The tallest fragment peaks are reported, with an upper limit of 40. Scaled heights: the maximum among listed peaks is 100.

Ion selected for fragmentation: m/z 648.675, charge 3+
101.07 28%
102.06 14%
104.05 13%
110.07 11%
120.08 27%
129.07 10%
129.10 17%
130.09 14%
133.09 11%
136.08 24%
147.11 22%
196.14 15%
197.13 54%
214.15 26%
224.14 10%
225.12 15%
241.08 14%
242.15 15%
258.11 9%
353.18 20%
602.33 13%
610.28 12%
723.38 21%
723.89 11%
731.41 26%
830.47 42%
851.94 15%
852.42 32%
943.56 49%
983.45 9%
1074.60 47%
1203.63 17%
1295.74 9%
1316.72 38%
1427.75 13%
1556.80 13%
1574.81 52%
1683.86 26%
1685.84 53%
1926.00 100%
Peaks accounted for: y1 +K 147.11, y6 731.41, y7 +V 830.47, y8 +L 943.56, y9 +M 1074.60, y10 +E 1203.63, y11 +L 1316.72, y13 +EE 1574.81, y14 2+ +Q 851.94, b2 +QL 242.15, y1-H2O 129.10, y1-NH3 130.09, y12-H2O 1427.75, y13-H2O 1556.80, y14-NH3 1685.84, b2-H2O 224.14, b2-NH3 225.12, b3-NH3 353.18, b5-H2O 610.28, b8-H2O 983.45, a1 101.07, a2 214.15, int. QE 258.11, imm. E 102.06, imm. M 104.05
Peptide: QLQEELEMLVERLGEK (prob. 99%)
PTMs: none; Calculated mass: 1943.0034 Da; Protein: 26S proteasome non-ATPase regulatory subunit 2 (psmd2, Q6PHK7)

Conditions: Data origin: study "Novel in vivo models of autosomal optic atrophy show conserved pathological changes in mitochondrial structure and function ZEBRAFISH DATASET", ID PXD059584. The biological source of the sample is Danio rerio. Conditions of this sample: material: larval heads. Digested with trypsin. The instrument used was Q Exactive. Charge deconvolution was applied to those fragments whose charge was readable.